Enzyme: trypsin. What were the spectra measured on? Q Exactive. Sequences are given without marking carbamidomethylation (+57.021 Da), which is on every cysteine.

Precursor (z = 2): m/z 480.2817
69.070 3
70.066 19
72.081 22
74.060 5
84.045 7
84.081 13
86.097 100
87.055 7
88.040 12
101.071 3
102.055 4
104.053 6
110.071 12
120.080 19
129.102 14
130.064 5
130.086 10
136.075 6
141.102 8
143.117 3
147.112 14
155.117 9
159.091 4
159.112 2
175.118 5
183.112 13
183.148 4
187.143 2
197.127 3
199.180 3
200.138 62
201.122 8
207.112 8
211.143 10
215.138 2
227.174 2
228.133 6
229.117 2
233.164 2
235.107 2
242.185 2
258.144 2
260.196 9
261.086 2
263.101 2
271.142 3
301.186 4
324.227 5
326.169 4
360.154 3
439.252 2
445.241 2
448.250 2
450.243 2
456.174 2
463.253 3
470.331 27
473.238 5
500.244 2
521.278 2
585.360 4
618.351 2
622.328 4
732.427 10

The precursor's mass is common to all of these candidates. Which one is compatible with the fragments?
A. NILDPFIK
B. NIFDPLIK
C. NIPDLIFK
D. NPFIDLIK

B.

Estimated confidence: almost certain
Annotated peaks:
m/z 147.112: y(1)
m/z 260.196: y(2)
m/z 470.331: y(4)
m/z 585.360: y(5)
m/z 732.427: y(6)
m/z 228.133: b(2)
m/z 129.102: y(1)-H2O
m/z 130.086: y(1)-NH3
m/z 242.185: y(2)-H2O
m/z 87.055: a(1)
m/z 200.138: a(2)
m/z 183.148: int PL-CO
m/z 199.180: int LI-CO
m/z 211.143: int PL
m/z 227.174: int LI
m/z 235.107: int FD-CO
m/z 263.101: int FD
m/z 324.227: int PLI
m/z 326.169: int DPL
m/z 360.154: int FDP
m/z 439.252: int DPLI
m/z 473.238: int IFDP
m/z 70.066: immonium P
m/z 84.081: immonium K-NH3
m/z 86.097: immonium L/I
m/z 88.040: immonium D
m/z 120.080: immonium F